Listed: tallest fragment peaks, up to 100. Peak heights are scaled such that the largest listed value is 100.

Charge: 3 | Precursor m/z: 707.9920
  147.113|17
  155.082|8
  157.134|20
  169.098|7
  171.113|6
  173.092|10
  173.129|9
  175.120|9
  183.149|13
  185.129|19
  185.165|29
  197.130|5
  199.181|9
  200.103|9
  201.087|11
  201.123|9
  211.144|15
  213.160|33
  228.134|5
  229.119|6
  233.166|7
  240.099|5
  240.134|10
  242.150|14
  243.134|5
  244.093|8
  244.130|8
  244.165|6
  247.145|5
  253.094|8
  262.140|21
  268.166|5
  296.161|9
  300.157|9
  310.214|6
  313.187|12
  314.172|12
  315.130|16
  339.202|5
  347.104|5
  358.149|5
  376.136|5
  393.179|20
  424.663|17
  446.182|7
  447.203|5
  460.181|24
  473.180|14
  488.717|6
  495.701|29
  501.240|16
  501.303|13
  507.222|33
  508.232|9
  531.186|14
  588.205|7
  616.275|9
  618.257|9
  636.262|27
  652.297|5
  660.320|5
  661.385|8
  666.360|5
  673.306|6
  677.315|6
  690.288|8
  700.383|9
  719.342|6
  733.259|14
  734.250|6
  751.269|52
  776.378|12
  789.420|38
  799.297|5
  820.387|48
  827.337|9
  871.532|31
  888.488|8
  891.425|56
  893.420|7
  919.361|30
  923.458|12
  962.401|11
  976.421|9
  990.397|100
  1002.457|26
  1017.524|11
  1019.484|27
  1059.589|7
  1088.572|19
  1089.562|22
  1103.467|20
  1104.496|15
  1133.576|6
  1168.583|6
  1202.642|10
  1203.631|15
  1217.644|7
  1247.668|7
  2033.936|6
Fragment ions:
y1: 147.113
y2: 262.140
y3: 393.179
y4: 507.222
y5: 636.262
y7: 820.387
y8: 891.425
y9: 1019.484
b3: 358.149
b4: 473.180
b6: 751.269
b6(2+): 376.136
b7(2+): 424.663
b8: 919.361
b8(2+): 460.181
b9: 990.397
b9(2+): 495.701
b10: 1103.467
b11(2+): 616.275
y2-H2O: 244.130
y5-H2O: 618.257
y6-NH3: 690.288
y9-NH3: 1002.457
y9-H2O(2+): 501.240
b6-H2O: 733.259
a9: 962.401
int. AI-CO: 157.134
int. PA: 169.098
int. AE-CO: 173.092
int. AI: 185.129
int. QA: 200.103
int. AE: 201.087
int. PAA: 240.134
int. IQ: 242.150
int. EN: 244.093
int. HD: 253.094
int. IAE-H2O: 296.161
int. AIQ: 313.187
int. IAE: 314.172
int. AEN: 315.130
int. HDYD: 531.186
Interpretation: YGHDYDPAAIQAIAENMDK
Posterior probability: 0.99
Mods: none | Molecular formula: C92H136N24O32S | Calculated monoisotopic mass: 2120.9473 Da | Intensity explained: 59% | Backbone bonds with an ion: 14 of 18 | Neutral mass: 2120.954 Da

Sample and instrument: Protease for the digest: trypsin. Fragmentation | HCD.